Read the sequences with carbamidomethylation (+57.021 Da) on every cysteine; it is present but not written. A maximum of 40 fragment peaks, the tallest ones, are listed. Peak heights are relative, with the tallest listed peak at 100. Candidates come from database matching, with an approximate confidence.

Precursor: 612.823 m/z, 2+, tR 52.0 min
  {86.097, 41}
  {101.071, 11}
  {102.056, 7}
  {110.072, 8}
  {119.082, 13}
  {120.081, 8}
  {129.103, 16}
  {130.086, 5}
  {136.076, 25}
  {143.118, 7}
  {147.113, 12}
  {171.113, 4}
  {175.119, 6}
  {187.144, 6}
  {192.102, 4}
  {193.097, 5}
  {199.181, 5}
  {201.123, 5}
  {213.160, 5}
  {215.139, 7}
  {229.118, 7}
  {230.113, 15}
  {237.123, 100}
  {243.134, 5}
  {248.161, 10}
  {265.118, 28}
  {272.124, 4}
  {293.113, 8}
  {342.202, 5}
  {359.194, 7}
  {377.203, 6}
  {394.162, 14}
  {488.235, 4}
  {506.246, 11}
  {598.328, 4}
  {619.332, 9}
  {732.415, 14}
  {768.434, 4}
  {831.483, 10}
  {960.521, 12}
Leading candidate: TYEVLIEETK
Probability correct: 99%
PTMs: none; Chemical formula: C55H89N11O20; Bond coverage: 8 of 9; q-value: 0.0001; Species: Phaeocystis antarctica
Labelled peaks: imm. L/I at 86.097, imm. E at 102.056, y1-H2O at 129.103, y1-NH3 at 130.086, imm. Y at 136.076, y1 at 147.113, int EV-CO at 201.123, int VL at 213.160, int IE-CO at 215.139, int EV at 229.118, a2 at 237.123, int IE at 243.134, y2 at 248.161, b2 at 265.118, int YE at 293.113, int EVL at 342.202, y3-H2O at 359.194, y3 at 377.203, b3 at 394.162, y4-H2O at 488.235, y4 at 506.246, y5 at 619.332, y6 at 732.415, y7 at 831.483, y8 at 960.521

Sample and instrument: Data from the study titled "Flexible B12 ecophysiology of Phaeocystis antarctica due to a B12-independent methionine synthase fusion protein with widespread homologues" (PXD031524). The specimen is from Phaeocystis antarctica. Protein digestion was performed with trypsin. The instrument was Q Exactive.